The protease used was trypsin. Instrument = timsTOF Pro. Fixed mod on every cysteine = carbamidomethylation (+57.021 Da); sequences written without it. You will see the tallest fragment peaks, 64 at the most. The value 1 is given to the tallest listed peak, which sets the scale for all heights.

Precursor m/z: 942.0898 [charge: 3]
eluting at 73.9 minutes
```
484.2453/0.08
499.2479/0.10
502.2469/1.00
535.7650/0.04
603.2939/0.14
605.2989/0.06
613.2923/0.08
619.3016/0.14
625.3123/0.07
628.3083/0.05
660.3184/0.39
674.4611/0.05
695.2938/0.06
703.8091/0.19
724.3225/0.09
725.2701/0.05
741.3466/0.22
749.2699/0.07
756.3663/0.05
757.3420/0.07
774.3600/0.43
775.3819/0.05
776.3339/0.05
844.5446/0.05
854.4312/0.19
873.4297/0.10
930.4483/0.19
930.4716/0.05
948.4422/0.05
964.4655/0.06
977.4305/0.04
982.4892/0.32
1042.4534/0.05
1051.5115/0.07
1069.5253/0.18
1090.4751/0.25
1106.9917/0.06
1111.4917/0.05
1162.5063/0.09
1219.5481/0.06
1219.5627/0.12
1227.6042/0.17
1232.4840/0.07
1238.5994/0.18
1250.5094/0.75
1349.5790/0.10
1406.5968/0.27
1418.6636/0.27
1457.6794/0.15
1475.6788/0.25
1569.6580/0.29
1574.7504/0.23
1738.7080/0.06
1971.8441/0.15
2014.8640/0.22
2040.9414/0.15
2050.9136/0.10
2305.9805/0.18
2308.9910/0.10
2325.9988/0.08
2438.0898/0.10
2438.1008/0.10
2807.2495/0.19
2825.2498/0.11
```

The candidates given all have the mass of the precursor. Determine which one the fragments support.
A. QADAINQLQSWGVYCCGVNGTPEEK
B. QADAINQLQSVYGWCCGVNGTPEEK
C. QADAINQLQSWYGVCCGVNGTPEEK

C, namely QADAINQLQSWYGVCCGVNGTPEEK. Ion matches (b and y): 19 for A, 18 for B and 24 for C.

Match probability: 98%
Ion assignments: 484.2453 is internal-NQLQ; 499.2479 is b5; 502.2469 is y4; 603.2939 is y5; 613.2923 is b6; 660.3184 is y6; 695.2938 is y13-NH3 2+; 703.8091 is y13 2+; 724.3225 is b7-NH3; 741.3466 is b7; 757.3420 is y7-NH3; 774.3600 is y7; 776.3339 is y14-H2O 2+; 854.4312 is b8; 873.4297 is y8; 930.4483 is y9; 964.4655 is b9-H2O; 982.4892 is b9; 1042.4534 is y18 2+; 1051.5115 is b10-H2O; 1069.5253 is b10; 1090.4751 is y10; 1232.4840 is y11-H2O; 1250.5094 is y11; 1349.5790 is y12; 1406.5968 is y13; 1418.6636 is b12; 1457.6794 is b13-H2O; 1475.6788 is b13; 1569.6580 is y14; 1574.7504 is b14; 1738.7080 is y15-NH3; 2050.9136 is b18; 2305.9805 is b21-NH3; 2308.9910 is y20-NH3; 2325.9988 is y20